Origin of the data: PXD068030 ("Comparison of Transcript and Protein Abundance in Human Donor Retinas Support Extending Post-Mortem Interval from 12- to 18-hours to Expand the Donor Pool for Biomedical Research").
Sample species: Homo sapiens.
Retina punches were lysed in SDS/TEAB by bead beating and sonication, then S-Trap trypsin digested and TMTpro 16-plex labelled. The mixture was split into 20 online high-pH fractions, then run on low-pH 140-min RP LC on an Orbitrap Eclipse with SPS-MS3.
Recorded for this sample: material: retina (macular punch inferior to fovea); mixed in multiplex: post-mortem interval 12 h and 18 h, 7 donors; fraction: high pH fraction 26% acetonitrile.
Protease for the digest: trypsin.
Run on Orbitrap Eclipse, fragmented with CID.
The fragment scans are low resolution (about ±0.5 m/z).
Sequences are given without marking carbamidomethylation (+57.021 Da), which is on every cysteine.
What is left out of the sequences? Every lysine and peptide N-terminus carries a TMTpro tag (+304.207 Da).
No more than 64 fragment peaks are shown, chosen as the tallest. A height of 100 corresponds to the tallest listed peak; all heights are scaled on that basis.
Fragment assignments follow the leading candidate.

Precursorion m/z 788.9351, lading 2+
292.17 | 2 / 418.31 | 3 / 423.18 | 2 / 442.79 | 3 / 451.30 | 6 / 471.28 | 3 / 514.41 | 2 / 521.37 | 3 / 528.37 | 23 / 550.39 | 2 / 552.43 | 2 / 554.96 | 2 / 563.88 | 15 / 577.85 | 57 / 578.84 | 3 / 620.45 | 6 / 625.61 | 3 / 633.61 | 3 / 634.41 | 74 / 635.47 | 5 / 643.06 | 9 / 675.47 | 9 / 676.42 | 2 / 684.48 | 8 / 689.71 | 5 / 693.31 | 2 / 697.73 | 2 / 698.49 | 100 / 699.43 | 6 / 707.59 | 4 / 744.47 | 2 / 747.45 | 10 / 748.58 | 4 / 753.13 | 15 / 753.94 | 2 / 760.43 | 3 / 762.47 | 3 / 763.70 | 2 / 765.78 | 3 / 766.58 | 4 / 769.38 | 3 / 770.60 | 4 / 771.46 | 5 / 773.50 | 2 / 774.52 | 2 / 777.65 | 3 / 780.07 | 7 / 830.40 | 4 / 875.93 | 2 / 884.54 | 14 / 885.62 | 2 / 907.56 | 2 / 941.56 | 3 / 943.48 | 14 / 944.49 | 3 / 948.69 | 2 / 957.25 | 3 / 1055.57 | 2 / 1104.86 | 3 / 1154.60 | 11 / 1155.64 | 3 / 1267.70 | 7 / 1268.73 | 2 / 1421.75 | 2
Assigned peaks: 292.17 y2-H2O; 418.31 b1; 423.18 y3; 528.37 b7 2+; 577.85 b8 2+; 634.41 b3; 635.47 b3 isotope; 693.31 y6; 698.49 b10 2+; 747.45 b4; 748.58 b4 isotope; 780.07 prec-H2O 2+; 830.40 y7; 884.54 b5; 885.62 b5 isotope; 941.56 b6; 943.48 y8; 944.49 y8 isotope; 1055.57 b7; 1154.60 b8; 1155.64 b8 isotope; 1267.70 b9; 1268.73 b9 isotope
Likeliest peptide: LTDIHGNVLQY 99%
PTMs: only the fixed ones
Chemical formula: C65[13C]7H114N16[15N]2O21
Precursor mass error: -1.6 ppm
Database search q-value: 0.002
Termini: one end was not made by the enzyme
Order not shown by the fragments: T2-D3